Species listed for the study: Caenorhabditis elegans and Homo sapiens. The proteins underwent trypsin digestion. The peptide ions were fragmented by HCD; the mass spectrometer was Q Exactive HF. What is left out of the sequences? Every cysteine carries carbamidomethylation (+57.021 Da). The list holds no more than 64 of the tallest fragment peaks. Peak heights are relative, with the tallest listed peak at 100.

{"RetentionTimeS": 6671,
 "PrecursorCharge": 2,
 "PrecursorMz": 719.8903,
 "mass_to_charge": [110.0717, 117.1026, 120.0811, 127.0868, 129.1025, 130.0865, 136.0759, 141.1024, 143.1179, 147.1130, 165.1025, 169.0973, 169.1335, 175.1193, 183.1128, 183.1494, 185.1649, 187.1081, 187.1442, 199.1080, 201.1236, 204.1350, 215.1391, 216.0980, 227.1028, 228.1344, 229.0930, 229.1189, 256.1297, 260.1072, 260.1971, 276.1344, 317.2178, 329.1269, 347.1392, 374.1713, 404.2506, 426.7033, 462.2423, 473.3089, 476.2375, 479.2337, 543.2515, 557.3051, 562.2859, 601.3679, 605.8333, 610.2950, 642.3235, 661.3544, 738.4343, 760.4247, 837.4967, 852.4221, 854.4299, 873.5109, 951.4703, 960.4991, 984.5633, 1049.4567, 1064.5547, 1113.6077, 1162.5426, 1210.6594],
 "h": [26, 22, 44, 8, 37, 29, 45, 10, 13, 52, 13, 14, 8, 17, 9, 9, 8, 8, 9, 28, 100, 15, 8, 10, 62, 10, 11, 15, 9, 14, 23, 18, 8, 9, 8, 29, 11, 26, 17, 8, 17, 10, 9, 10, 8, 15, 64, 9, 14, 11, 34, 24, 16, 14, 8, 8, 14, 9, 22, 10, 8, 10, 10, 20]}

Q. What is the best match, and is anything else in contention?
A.
* DLPEFVHQNVLK	0.99

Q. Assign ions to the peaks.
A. 110.0717 [immonium H] | 120.0811 [immonium F] | 129.1025 [y_1-H2O] | 130.0865 [y_1-NH3] | 147.1130 [y_1] | 199.1080 [int(PE-CO)] | 201.1236 [a_2] | 227.1028 [int(PE)] | 229.1189 [b_2] | 260.1971 [y_2] | 374.1713 [int(PEF)] | 473.3089 [y_4] | 479.2337 [int(VHQN)] | 557.3051 [y_9++] | 601.3679 [y_5] | 605.8333 [y_10++] | 610.2950 [int(PEFVH)] | 837.4967 [y_7] | 984.5633 [y_8] | 1113.6077 [y_9] | 1210.6594 [y_10]

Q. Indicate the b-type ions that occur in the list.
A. b2.

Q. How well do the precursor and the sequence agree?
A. Referenced to the computed m/z of 719.8881, the error is +3.1 ppm.